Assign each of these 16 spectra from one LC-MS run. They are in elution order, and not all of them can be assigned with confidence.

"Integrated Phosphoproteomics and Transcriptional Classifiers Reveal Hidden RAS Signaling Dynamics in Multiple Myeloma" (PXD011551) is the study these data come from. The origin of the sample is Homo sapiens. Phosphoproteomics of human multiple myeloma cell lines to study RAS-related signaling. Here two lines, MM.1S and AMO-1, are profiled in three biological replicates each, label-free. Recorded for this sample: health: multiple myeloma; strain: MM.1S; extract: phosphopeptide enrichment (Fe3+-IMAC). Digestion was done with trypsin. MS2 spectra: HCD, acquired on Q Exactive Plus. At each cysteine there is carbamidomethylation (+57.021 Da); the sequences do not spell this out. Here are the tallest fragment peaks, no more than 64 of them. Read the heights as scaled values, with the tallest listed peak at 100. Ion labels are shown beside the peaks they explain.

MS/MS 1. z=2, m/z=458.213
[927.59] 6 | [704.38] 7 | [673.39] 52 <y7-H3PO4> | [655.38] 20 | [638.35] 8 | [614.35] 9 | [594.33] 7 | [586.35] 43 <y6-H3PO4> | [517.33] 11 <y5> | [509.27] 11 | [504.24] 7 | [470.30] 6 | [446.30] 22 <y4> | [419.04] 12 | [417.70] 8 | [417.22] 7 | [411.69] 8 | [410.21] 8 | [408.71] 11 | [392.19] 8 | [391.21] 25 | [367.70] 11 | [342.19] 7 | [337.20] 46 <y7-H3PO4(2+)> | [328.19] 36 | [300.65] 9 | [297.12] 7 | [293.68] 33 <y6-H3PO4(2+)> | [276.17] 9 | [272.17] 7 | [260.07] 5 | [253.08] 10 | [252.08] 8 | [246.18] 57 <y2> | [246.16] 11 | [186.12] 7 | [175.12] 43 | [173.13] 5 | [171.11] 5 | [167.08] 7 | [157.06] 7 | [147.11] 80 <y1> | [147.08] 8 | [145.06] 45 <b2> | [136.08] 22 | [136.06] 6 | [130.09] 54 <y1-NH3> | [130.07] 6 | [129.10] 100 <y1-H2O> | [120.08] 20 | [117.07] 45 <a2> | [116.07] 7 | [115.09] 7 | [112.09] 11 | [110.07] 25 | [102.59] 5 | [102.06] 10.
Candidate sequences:
- GSSS[+79.9663]ASIVK: 98%
Modifications: phosphorylation on S4
Taxon: Homo sapiens
Precursor neutral mass: 914.411 Da

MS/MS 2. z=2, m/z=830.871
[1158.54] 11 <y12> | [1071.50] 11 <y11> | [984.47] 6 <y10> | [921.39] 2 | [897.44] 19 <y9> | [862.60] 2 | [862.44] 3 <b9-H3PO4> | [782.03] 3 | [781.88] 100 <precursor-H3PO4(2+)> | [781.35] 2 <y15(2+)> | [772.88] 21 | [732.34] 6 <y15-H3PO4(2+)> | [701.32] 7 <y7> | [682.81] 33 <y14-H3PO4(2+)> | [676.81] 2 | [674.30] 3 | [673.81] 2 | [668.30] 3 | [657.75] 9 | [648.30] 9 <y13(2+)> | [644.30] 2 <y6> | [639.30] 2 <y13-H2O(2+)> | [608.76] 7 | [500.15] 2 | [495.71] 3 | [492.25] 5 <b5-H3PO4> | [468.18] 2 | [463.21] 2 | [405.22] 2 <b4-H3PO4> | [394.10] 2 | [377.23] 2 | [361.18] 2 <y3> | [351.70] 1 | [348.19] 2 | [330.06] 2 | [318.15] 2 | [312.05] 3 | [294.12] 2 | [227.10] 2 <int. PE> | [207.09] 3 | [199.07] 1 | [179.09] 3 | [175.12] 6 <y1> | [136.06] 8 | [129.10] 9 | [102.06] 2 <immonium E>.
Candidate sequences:
- VVS[+79.9663]HSSSPVGGPEGER: 98%
Modifications: phosphorylation on S3
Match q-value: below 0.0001
Taxon: Homo sapiens
Precursor neutral mass: 1659.727 Da

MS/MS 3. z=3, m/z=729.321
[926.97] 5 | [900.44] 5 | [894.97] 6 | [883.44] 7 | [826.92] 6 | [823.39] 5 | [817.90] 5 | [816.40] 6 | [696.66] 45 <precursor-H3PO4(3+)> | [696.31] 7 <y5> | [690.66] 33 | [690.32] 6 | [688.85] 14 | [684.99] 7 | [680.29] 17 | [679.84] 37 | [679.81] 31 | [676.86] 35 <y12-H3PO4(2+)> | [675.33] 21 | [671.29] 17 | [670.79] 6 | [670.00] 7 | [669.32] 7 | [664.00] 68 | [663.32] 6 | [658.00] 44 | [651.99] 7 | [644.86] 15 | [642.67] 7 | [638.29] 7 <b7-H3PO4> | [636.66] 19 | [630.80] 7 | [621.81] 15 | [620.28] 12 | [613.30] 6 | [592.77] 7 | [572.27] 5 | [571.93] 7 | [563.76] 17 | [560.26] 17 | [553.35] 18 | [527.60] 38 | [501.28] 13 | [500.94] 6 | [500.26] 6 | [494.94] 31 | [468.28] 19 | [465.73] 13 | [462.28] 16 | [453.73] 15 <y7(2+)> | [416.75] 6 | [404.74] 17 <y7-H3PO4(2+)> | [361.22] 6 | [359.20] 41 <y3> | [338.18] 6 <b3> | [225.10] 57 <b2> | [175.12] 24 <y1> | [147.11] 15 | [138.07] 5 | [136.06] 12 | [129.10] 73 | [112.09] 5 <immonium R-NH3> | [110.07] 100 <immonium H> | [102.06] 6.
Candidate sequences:
- HSLSGSS[+79.9663]PGM[+15.9949]KDIPRT[+79.9663]PSR: 40%
- HSLS[+79.9663]GSSPGM[+15.9949]KDIPRT[+79.9663]PSR: 35%
- HSLSGS[+79.9663]SPGM[+15.9949]KDIPRT[+79.9663]PSR: 10%
Taxon: Homo sapiens
Precursor neutral mass: 2184.941 Da

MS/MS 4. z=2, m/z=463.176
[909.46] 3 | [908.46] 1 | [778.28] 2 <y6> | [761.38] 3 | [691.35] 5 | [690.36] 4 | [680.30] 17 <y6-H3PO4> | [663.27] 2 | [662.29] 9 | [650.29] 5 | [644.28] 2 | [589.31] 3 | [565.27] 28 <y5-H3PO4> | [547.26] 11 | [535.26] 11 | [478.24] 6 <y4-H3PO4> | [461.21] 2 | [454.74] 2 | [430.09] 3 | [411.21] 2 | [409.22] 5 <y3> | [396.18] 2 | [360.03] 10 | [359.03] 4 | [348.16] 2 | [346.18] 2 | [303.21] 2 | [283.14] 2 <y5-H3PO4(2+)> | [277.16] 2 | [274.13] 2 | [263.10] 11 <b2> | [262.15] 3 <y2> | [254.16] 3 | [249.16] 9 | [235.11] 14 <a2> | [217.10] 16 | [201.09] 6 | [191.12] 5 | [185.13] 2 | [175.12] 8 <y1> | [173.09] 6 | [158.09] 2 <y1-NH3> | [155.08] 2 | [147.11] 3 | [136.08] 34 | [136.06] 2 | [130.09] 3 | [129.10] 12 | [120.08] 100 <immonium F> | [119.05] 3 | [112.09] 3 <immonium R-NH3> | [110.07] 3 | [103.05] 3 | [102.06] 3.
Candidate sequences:
- FDSS[+79.9663]FSR: 95%
- FDS[+79.9663]SFSR: 5%
Modifications: phosphorylation on S4
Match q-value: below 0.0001
Taxon: Homo sapiens
Precursor neutral mass: 924.337 Da

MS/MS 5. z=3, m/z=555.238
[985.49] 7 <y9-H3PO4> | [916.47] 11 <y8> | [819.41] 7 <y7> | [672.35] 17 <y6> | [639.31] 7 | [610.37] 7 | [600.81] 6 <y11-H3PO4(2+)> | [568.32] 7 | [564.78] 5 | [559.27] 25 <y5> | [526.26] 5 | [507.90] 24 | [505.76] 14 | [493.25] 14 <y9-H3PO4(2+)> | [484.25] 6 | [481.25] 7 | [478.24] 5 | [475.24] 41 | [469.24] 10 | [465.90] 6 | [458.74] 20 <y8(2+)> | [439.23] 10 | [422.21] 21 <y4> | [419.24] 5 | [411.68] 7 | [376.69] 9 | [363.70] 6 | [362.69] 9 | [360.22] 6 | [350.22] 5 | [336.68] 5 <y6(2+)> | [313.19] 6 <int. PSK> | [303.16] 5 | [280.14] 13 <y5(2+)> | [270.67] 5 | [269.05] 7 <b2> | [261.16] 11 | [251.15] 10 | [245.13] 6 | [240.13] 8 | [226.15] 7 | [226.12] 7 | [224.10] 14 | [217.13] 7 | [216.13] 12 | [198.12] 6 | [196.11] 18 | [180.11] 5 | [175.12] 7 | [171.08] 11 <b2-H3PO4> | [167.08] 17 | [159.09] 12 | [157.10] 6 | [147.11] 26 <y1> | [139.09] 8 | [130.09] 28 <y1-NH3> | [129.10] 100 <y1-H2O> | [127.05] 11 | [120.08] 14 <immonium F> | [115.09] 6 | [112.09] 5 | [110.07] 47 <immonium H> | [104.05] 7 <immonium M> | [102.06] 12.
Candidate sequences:
- TS[+79.9663]PSKS[+79.9663]PFLHSGMK: 90%
- T[+79.9663]SPSKS[+79.9663]PFLHSGMK: 5%
Modifications: phosphorylation on S2 and phosphorylation on S6
Taxon: Homo sapiens
Precursor neutral mass: 1662.692 Da

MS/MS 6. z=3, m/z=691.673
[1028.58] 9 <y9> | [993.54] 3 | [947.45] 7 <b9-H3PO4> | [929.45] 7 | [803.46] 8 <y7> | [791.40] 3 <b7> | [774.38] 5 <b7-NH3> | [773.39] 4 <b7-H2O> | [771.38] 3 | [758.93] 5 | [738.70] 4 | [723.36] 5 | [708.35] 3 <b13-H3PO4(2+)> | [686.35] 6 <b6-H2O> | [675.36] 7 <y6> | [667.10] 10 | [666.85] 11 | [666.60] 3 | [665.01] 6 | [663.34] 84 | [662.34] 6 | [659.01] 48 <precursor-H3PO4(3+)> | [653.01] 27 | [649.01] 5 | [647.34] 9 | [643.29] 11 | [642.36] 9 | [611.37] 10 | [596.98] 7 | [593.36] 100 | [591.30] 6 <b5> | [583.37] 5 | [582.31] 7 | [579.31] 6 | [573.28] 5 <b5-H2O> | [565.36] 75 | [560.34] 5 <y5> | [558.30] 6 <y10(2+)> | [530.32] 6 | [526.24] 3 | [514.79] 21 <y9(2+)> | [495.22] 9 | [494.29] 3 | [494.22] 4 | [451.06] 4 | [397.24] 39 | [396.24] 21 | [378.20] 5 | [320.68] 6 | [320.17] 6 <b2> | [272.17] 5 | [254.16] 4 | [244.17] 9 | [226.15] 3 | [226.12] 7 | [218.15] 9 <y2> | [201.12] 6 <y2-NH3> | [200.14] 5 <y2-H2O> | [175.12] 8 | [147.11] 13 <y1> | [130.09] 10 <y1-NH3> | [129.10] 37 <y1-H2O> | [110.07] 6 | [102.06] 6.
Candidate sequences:
- RYPSSISS[+79.9663]SPQKDLTQAK: 55%
- RYPSSISSS[+79.9663]PQKDLTQAK: 25%
- RYPSSIS[+79.9663]SSPQKDLTQAK: 10%
Taxon: Homo sapiens
Precursor neutral mass: 2071.997 Da

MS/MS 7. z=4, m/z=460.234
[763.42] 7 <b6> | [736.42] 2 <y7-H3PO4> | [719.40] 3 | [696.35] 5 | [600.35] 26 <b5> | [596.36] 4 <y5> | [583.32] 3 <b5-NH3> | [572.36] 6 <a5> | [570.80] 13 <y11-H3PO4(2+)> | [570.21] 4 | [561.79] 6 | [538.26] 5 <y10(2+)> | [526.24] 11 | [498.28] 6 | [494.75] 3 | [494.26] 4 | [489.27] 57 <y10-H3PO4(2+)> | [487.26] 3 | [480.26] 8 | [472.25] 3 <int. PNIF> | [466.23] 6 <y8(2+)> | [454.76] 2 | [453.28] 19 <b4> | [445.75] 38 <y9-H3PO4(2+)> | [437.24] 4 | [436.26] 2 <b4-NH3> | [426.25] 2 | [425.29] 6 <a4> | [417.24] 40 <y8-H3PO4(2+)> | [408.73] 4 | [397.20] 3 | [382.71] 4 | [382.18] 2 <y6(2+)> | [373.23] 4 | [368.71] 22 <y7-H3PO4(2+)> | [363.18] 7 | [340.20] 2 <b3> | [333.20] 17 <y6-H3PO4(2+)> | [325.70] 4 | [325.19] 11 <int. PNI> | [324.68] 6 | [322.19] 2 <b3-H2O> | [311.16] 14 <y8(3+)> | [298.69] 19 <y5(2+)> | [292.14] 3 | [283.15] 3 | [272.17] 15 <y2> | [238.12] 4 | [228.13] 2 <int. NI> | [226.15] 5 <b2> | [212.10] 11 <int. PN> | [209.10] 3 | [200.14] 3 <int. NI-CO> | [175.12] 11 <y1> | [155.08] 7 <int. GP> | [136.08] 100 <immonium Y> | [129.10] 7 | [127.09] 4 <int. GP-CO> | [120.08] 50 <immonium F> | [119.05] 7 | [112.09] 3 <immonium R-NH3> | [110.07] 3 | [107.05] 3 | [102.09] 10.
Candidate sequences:
- KPNIFYSGPAS[+79.9663]PARPR: 99%
Modifications: phosphorylation on S11
Taxon: Homo sapiens
Precursor neutral mass: 1836.907 Da

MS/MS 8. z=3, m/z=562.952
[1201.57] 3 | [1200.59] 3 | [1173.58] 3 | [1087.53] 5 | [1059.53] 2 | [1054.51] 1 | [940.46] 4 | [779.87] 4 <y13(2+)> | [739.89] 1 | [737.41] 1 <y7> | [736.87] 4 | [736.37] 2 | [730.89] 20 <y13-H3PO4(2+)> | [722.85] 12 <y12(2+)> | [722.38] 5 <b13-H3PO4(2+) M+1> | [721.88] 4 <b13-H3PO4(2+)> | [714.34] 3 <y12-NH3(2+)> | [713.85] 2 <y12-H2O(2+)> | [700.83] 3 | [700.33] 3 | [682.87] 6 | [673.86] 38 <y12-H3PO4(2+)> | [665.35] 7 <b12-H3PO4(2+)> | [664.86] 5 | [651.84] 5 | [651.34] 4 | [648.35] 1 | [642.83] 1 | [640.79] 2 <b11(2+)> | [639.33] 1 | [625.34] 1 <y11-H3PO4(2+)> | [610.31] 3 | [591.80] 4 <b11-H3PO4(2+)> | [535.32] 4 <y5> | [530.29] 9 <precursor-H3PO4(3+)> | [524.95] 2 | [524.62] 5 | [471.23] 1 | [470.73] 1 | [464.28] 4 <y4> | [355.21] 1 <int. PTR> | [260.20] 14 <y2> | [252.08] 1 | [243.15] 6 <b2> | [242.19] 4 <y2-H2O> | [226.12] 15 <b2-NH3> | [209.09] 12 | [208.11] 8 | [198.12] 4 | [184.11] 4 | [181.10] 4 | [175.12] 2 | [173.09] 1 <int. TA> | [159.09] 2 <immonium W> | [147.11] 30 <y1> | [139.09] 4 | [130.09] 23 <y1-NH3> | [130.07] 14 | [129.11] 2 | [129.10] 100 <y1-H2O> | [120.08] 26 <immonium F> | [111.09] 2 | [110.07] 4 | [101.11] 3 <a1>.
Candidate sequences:
- KNPTRWS[+79.9663]TTAGFLK: 55%
- KNPT[+79.9663]RWSTTAGFLK: 20%
- KNPTRWST[+79.9663]TAGFLK: 10%
- KNPTRWSTT[+79.9663]AGFLK: 10%
Taxon: Homo sapiens
Precursor neutral mass: 1685.834 Da

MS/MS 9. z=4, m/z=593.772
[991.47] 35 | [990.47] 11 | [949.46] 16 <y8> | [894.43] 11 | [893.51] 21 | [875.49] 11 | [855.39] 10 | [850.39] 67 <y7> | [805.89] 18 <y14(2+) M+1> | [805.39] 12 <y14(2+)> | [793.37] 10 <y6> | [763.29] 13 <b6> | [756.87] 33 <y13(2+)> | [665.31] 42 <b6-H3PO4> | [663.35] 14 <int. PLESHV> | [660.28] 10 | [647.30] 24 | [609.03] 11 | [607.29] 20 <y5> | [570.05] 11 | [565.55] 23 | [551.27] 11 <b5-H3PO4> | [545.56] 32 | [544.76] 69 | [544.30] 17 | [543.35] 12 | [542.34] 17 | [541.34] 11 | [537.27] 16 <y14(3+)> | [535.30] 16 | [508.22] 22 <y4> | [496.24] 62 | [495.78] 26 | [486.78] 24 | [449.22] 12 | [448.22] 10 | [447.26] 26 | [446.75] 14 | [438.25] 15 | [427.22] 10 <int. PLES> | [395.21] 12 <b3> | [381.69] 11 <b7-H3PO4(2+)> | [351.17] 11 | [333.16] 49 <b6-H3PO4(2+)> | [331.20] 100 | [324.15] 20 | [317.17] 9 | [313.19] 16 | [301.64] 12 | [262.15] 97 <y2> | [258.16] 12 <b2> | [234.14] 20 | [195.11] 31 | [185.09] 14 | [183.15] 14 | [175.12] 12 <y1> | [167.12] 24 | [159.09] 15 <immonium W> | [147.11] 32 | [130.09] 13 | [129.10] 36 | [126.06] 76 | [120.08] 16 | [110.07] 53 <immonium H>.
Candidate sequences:
- TRHS[+79.9663]SNPPLESHVGWVMDSR: 75%
- TRHSS[+79.9663]NPPLESHVGWVMDSR: 20%
Taxon: Homo sapiens
Precursor neutral mass: 2371.059 Da

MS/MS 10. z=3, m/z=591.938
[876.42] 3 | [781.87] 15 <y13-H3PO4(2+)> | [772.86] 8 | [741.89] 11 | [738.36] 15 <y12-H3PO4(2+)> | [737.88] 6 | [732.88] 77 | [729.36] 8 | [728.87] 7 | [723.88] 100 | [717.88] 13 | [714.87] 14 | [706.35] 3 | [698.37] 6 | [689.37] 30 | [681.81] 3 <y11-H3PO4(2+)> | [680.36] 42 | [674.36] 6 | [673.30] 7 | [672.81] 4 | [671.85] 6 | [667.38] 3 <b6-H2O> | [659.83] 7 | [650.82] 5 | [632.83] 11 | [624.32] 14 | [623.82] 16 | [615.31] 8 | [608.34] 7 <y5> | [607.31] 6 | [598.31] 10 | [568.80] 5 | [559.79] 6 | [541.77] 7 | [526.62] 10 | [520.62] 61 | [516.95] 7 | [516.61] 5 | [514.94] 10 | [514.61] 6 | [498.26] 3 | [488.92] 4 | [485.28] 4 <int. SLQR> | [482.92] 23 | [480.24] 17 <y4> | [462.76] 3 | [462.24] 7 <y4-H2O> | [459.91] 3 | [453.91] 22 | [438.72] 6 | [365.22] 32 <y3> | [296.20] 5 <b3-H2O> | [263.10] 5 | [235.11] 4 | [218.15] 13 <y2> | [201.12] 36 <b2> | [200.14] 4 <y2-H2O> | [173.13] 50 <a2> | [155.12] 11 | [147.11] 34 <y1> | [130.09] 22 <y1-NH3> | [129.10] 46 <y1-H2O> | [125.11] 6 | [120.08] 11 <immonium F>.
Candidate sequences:
- LSLQRSS[+79.9663]S[+79.9663]FKDFAK: 40%
- LSLQRS[+79.9663]SS[+79.9663]FKDFAK: 30%
- LSLQRS[+79.9663]S[+79.9663]SFKDFAK: 25%
Taxon: Homo sapiens
Precursor neutral mass: 1772.792 Da

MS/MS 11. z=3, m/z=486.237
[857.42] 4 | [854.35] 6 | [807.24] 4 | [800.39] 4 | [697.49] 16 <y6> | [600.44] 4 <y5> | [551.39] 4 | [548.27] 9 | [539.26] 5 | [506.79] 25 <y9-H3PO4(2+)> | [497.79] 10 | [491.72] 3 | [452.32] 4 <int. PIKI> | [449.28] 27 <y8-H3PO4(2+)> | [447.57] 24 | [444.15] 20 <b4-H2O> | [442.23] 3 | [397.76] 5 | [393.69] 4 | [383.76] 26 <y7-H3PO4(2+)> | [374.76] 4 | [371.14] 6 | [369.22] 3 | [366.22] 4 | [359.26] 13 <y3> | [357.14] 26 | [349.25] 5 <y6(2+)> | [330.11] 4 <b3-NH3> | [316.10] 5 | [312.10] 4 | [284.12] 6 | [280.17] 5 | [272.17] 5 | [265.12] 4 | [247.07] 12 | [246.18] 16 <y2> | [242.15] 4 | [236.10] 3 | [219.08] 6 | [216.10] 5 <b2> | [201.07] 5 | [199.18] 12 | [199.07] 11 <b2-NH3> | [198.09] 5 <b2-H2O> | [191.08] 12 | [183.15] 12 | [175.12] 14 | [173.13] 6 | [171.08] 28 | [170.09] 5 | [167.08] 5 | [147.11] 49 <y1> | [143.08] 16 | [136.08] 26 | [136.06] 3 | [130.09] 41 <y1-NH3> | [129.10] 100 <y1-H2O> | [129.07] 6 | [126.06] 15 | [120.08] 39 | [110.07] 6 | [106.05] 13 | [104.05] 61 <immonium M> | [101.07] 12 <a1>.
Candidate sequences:
- QSMDMS[+79.9663]PIKIVK: 99%
Modifications: phosphorylation on S6
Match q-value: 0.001
Taxon: Homo sapiens
Precursor neutral mass: 1455.689 Da

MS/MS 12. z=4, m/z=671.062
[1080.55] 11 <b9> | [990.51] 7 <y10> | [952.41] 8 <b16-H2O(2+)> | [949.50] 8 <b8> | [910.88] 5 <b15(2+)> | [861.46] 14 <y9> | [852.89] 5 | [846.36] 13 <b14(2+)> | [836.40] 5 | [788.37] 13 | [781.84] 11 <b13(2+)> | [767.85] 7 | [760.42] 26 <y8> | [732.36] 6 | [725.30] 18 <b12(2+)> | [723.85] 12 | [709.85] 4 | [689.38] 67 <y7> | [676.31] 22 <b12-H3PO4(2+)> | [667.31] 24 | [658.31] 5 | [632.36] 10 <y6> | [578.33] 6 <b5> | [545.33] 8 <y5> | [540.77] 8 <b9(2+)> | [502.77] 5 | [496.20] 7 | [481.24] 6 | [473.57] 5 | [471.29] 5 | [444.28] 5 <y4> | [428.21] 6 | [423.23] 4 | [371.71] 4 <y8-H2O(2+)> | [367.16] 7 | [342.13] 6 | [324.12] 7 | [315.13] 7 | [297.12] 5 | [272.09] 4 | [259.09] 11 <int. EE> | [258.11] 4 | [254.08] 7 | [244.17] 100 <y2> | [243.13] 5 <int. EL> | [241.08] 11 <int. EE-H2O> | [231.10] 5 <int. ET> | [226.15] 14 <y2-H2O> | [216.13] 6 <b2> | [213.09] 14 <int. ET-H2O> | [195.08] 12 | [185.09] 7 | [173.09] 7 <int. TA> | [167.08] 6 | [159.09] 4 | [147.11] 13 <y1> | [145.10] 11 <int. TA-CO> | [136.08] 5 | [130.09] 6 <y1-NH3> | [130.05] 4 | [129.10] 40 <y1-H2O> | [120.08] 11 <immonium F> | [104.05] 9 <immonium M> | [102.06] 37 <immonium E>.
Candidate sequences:
- KSFSKEELMS[+79.9663]SDLEETAGSTSIPK: 65%
- KSFSKEELMSS[+79.9663]DLEETAGSTSIPK: 35%
Taxon: Homo sapiens
Precursor neutral mass: 2680.219 Da

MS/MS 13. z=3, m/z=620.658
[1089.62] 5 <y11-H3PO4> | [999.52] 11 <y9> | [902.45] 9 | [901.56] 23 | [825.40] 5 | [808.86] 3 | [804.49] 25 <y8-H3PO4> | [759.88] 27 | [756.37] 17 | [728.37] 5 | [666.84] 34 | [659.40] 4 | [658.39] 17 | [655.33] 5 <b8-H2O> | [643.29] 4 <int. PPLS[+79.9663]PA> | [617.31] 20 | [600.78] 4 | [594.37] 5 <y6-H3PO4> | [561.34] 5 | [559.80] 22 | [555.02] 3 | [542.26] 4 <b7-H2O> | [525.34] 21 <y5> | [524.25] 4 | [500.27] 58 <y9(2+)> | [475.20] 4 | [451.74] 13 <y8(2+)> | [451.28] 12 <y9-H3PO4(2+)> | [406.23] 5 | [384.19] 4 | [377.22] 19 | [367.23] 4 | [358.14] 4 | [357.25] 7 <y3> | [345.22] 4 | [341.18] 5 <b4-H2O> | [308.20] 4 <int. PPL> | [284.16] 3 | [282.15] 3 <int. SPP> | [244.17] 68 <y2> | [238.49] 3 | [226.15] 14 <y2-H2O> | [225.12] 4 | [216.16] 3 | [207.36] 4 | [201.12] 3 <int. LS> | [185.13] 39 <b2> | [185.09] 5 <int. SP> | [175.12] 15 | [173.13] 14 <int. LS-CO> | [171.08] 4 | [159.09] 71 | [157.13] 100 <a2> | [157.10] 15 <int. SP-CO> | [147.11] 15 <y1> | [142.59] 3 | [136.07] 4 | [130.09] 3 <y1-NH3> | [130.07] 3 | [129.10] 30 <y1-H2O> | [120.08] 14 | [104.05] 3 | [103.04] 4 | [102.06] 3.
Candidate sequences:
- ALSSGGSITSPPLS[+79.9663]PALPK: 99%
Modifications: phosphorylation on S14
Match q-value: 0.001
Taxon: Homo sapiens
Precursor neutral mass: 1858.952 Da

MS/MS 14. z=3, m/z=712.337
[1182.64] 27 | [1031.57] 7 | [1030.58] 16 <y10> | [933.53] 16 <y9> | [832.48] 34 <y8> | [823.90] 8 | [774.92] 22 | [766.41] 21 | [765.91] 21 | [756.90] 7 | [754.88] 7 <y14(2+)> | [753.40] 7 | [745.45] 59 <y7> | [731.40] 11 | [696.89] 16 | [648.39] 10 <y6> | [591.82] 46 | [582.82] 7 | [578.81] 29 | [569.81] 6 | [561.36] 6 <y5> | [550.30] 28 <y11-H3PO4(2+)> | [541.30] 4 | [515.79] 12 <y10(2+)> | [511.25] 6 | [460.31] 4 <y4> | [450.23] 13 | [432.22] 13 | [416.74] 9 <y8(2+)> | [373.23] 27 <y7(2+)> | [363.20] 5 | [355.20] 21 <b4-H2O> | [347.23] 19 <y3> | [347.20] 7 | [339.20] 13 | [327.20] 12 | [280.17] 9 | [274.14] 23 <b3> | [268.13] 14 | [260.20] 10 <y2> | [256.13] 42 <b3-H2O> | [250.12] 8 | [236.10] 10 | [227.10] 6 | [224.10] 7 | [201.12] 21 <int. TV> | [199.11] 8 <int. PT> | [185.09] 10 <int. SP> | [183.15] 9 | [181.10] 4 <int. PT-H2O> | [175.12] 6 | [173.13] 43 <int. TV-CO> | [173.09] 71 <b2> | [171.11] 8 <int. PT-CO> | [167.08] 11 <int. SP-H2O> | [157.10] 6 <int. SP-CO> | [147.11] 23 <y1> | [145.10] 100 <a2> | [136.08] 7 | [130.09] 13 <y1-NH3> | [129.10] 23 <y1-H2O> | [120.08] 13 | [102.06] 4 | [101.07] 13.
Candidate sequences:
- TATVSS[+79.9663]PLTS[+79.9663]PTSPSTLSLK: 75%
- TATVS[+79.9663]SPLTS[+79.9663]PTSPSTLSLK: 10%
- TATVSSPLT[+79.9663]S[+79.9663]PTSPSTLSLK: 5%
Taxon: Homo sapiens
Precursor neutral mass: 2133.989 Da

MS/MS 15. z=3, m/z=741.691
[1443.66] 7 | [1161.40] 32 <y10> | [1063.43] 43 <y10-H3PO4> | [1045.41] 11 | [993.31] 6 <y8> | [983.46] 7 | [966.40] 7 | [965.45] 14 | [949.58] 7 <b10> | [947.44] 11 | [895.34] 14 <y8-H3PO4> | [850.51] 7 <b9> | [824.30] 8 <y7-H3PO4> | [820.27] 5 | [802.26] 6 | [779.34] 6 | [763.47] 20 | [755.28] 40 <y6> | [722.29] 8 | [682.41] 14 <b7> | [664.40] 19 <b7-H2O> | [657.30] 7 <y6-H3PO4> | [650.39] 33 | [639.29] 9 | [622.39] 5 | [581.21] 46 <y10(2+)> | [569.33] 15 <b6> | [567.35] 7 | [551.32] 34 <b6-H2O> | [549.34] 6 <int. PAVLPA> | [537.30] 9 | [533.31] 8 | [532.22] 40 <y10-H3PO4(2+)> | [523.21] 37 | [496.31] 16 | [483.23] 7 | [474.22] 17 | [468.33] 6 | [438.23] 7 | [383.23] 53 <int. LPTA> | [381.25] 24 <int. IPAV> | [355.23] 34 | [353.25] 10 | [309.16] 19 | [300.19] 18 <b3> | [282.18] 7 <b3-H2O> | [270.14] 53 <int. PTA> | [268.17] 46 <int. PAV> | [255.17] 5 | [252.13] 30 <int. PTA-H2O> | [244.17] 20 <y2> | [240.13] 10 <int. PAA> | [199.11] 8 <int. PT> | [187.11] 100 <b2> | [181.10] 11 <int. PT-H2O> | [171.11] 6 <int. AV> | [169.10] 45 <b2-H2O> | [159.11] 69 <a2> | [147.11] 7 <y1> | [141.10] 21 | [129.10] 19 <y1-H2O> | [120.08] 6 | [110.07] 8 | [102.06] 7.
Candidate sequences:
- SVLPTAIPAVLPAAS[+79.9663]PCSS[+79.9663]PK: 85%
- SVLPTAIPAVLPAAS[+79.9663]PCS[+79.9663]SPK: 15%
Modifications: phosphorylation on S15 and phosphorylation on S19
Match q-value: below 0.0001
Taxon: Homo sapiens
Precursor neutral mass: 2222.051 Da

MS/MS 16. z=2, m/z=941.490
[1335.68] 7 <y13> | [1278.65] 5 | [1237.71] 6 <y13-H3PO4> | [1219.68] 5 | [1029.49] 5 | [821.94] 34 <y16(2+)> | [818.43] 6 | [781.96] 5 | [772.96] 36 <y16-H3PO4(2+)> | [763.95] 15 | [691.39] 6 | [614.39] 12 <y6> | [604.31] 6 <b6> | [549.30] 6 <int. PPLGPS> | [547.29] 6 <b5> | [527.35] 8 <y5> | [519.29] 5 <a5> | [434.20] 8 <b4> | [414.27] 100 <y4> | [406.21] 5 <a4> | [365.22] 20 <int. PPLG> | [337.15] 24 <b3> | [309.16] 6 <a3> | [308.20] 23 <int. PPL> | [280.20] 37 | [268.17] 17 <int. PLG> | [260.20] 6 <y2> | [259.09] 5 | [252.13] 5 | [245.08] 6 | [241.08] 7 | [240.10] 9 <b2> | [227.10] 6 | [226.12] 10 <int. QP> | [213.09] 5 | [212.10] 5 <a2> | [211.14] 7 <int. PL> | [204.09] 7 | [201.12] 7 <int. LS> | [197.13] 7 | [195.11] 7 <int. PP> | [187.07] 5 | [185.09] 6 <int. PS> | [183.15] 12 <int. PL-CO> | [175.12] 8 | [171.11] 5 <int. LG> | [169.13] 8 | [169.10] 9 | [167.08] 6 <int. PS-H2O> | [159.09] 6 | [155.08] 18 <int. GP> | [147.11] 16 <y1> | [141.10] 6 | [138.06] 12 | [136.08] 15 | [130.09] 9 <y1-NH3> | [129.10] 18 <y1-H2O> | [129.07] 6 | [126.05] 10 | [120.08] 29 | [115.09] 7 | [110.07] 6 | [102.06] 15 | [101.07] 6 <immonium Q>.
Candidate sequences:
- [-17.0265]-QQPPLGPSSS[+79.9663]LLSLPGLK: 35%
- [-17.0265]-QQPPLGPSS[+79.9663]SLLSLPGLK: 30%
- [-17.0265]-QQPPLGPS[+79.9663]SSLLSLPGLK: 30%
Taxon: Homo sapiens
Precursor neutral mass: 1880.965 Da